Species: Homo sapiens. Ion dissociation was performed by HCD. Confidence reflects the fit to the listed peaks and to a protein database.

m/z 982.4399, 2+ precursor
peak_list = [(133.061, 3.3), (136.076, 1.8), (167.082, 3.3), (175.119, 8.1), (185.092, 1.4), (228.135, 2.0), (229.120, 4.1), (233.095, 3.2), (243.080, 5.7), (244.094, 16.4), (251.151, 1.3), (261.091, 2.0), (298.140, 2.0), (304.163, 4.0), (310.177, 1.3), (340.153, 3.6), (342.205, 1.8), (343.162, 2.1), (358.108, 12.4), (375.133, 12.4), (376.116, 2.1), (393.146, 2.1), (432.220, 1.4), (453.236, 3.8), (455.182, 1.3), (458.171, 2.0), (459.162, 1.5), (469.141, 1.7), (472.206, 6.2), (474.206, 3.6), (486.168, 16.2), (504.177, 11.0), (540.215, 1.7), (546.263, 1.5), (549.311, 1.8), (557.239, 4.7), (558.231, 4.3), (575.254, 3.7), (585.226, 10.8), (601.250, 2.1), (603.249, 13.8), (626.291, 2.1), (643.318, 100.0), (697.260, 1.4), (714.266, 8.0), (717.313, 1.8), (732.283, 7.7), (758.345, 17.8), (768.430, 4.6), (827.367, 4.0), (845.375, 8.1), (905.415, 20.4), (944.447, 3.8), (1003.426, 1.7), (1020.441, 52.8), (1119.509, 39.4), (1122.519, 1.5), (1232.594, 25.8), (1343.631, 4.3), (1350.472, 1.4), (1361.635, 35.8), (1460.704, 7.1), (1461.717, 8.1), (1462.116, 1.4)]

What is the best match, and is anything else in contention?
EMDQVELVDFDPNQER [very strong]

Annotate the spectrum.
y1 175.119 | int. QV 228.135 | int. VE 229.120 | a2 233.095 | b2-H2O 243.080 | int. DQ 244.094 | b2 261.091 | y2 304.163 | int. VEL 342.205 | int. DQV 343.162 | b3-H2O 358.108 | int. MDQ 375.133 | b3 376.116 | y3 432.220 | int. DQVE 472.206 | int. MDQV 474.206 | b4-H2O 486.168 | b4 504.177 | y4 546.263 | a5 575.254 | b5 603.249 | y5-NH3 626.291 | y5 643.318 | b6 732.283 | y6 758.345 | b7-H2O 827.367 | b7 845.375 | y7 905.415 | b8 944.447 | y8 1020.441 | y9 1119.509 | y10 1232.594 | y11-H2O 1343.631 | y11 1361.635 | y12 1460.704 | y12 13C 1461.717

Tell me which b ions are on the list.
b2, b3, b4, b5, b6, b7 and b8.

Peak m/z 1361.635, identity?
You are looking at y11 at m/z 1361.635, which corresponds to the last 11 residues (ELVDFDPNQER), charge 1+.